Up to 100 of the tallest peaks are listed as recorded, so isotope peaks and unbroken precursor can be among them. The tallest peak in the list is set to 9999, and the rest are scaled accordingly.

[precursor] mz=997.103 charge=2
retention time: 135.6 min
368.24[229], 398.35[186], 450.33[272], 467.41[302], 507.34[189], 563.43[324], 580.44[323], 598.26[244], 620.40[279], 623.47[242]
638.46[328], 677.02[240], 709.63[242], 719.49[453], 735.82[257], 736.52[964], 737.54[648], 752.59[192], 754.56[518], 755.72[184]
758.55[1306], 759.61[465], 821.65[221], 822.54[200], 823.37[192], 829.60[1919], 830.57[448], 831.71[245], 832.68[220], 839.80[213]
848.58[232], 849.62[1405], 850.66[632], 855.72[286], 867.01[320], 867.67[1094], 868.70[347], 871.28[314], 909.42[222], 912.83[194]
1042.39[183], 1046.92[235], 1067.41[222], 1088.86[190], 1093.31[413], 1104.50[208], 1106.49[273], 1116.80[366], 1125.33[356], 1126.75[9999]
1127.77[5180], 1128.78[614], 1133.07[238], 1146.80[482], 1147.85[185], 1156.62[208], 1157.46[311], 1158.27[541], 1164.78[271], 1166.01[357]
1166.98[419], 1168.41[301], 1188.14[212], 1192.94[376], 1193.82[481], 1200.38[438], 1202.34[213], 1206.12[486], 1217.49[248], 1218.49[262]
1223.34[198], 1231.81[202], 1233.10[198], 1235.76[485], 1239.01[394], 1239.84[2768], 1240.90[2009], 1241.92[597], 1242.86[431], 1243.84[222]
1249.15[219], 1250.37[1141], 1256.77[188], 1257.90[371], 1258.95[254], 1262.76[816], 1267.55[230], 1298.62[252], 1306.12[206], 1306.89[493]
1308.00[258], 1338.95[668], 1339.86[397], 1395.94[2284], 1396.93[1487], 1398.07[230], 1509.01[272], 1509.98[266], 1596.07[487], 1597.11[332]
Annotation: 758.55 y6, 829.60 y7 +A, 1126.75 y10 +PTV, 1239.84 y11 +I, 1338.95 y12 +V, 1395.94 y13 +G, 1509.01 y14 +I, 1596.07 y15 +S, 398.35 b4, 754.56 b8, 867.67 b9 +I, 1164.78 b12 +PTV, 1235.76 b13 +A, 467.41 b5-H2O, 580.44 b6-H2O, 638.46 b7-NH3, 736.52 b8-H2O, 849.62 b9-H2O, 1146.80 b12-H2O, 755.72 b8 M+1, 759.61 y6 M+1, 830.57 y7 M+1, 868.70 b9 M+1, 1127.77 y10 M+1, 1240.90 y11 M+1, 1339.86 y12 M+1, 1396.93 y13 M+1, 1509.98 y14 M+1, 1597.11 y15 M+1
Putative peptide: QGVLSIGVIPTVAPYLLPR
Match probability: 90%
Molecular formula: C94H157N23O24 | Share of listed intensity explained: 62% | Backbone bonds with an ion: 8 of 18 | Protein: Redox-sensitive transcriptional activator (oxyR, Q6MK93) | Location: 97-115 | Order not fixed by the main ion series: Q1-L4, P10-V12, P14-R19

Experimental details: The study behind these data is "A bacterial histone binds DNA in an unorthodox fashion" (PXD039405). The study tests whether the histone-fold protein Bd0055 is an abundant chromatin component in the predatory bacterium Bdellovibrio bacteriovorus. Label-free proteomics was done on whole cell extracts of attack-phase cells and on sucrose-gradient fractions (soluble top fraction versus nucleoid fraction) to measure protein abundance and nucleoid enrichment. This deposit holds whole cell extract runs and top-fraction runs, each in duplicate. Sample conditions: organism: Bdellovibrio bacteriovorus; material: cells; extract: sucrose gradient top fraction (soluble cytosolic proteins); method: LTQ Orbitrap Velos, CID, 120 min stepped gradient. Digestion: trypsin. The peptide ions were fragmented by CID. Fragment masses are of low resolution, good to about 0.5 m/z.